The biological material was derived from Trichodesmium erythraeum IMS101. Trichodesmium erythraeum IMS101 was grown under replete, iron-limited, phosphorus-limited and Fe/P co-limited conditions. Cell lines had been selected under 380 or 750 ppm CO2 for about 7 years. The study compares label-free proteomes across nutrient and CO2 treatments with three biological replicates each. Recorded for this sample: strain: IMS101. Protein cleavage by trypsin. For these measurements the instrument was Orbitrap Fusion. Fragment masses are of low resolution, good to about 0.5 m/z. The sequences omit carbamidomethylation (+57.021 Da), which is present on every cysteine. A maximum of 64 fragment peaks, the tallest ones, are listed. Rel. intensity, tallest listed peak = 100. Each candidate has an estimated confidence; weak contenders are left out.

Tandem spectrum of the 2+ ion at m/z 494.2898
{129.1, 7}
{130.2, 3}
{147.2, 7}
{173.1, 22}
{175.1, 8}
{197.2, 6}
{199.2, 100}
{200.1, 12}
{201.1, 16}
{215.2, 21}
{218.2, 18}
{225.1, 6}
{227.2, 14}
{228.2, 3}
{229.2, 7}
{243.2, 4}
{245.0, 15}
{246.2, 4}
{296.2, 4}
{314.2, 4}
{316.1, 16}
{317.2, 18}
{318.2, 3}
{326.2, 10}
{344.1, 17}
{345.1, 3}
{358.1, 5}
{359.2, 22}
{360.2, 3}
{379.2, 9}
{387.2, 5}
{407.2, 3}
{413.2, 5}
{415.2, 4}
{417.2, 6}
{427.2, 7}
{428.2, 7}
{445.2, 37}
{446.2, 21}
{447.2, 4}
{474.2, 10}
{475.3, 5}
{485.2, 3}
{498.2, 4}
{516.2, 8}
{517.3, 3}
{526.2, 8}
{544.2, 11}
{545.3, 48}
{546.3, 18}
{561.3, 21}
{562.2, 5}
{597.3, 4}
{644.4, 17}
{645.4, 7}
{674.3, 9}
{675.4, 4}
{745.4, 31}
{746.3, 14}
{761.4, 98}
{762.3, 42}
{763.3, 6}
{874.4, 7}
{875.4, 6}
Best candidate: LISIDEVAK
Conf.: almost certain
Next best: -
Modified residues: none | Formula: C44H78N10O15 | Monoisotopic mass: 986.5648 Da | Backbone bonds with an ion: 7 of 8 | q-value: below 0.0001 | From protein: branched-chain-amino-acid transaminase (Tery_0889, Q117N4) | Species: Trichodesmium erythraeum | Neutral mass: 986.565 Da
Peaks accounted for:
129.1 y1-H2O
147.2 y1
199.2 a2
201.1 y2-NH3
218.2 y2
227.2 b2
296.2 b3-H2O
314.2 b3
317.2 y3
427.2 b4
428.2 y4-H2O
544.2 y5-NH3
561.3 y5
562.2 y5 iso1
674.3 y6
675.4 y6 iso1
761.4 y7
762.3 y7 iso1
874.4 y8